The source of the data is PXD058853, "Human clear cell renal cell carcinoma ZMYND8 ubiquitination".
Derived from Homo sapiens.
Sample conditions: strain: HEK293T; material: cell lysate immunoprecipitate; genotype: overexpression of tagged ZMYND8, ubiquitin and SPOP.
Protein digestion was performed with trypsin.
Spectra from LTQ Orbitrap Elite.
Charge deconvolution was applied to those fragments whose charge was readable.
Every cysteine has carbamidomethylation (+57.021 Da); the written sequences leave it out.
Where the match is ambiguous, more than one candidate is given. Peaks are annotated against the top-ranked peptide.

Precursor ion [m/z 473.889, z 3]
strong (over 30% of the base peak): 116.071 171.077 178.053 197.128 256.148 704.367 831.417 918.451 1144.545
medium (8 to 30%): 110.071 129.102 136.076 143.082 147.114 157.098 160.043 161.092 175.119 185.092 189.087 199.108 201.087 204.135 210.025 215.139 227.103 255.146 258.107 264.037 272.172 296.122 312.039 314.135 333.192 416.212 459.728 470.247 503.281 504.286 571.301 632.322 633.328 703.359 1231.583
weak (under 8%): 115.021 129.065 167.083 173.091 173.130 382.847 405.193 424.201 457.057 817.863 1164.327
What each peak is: y1 +K 147.114, y2 +W 333.192, y3 +H 470.247, y4 +T 571.301, y6 +PY 831.417, y6^2 416.212, y7 +S 918.451, y7^2 459.728, y9 +PE 1144.545, y10 +S 1231.583, b2 +ST 189.087, y1-H2O 129.102, b2-H2O 171.077, b3-H2O 258.107, a2 161.092, SPE-H2O internal 296.122, SPE internal 314.135, immonium H 110.071, immonium Y 136.076
Hits: {"STSPESPYTHWK": "99%"}
Modified residues: none
Chemical formula: C64H90N16O21
Share of listed intensity explained: 41%
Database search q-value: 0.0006
Source protein: Protein arginine N-methyltransferase 1 (PRMT1, Q99873)
Species: Homo sapiens
Precursor neutral mass: 1418.645 Da
Termini: one end was not made by the enzyme